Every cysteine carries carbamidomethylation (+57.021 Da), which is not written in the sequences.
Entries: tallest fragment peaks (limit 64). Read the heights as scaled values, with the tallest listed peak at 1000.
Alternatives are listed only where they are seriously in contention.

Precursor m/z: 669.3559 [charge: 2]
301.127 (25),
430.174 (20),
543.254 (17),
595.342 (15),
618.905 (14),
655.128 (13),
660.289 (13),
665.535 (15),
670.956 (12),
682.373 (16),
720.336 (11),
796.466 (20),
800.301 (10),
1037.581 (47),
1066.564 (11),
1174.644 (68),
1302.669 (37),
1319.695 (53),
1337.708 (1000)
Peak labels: y5 682.373, y8 +ELI 1037.581, y9 +H 1174.644, b2 +YH 301.127, b3 +E 430.174, b4 +L 543.254, p 1337.708
Ranking:
* YHELITK(+86.04)YGK (doubtful)
* YHELITKYGK(+86.04) (doubtful)

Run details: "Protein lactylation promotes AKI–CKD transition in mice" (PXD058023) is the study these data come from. The specimen is from Mus musculus. The digesting enzyme was trypsin. MS/MS acquired on timsTOF Pro. Fragment peaks have been charge-reduced to 1+ wherever their charge could be determined.